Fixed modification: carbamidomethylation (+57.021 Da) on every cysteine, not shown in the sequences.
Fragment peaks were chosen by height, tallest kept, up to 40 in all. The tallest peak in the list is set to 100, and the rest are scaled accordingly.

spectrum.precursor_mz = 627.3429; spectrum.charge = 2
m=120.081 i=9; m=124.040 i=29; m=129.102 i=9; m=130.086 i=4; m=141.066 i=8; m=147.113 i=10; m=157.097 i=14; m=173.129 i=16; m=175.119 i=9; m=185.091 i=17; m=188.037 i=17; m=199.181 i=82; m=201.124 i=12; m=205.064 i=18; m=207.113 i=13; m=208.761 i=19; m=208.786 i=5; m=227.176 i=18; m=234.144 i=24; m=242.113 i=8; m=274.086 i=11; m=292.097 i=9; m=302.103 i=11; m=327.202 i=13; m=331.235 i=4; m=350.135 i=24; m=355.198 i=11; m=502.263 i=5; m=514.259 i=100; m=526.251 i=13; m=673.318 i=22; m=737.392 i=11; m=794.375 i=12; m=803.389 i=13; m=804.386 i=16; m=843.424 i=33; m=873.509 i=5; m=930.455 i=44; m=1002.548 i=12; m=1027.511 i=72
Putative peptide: LIPSGIFYESK (confidence 0.99)
Modifications: none
Elemental formula: C60H92N12O17
Theoretical neutral mass: 1252.6703 Da
Precursor mass error: +0.7 ppm
Intensity explained: 64%
Cleavages seen: 7 of 10
Source protein: Adenylosuccinate synthetase (purA, A0A3Q8CWR7)
Species: Liquorilactobacillus hordei
Observed mass: 1252.671 Da
Marked peaks:
- immonium F, 120.081
- y1-H2O, 129.102
- y1-NH3, 130.086
- y1, 147.113
- int. PS-CO, 157.097
- int. PS, 185.091
- a2, 199.181
- b2, 227.176
- y2, 234.144
- int. PSG, 242.113
- int. IPSG, 355.198
- int. PSGIF, 502.263
- y9(2+), 514.259
- y4, 526.251
- y5, 673.318
- y7, 843.424
- y8, 930.455
- y9, 1027.511

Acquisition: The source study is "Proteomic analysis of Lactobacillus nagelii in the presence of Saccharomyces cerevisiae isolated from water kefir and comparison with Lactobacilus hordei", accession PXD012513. Peptides were generated by digestion with trypsin. Instrument used: Q Exactive HF. Fragmentation used: HCD.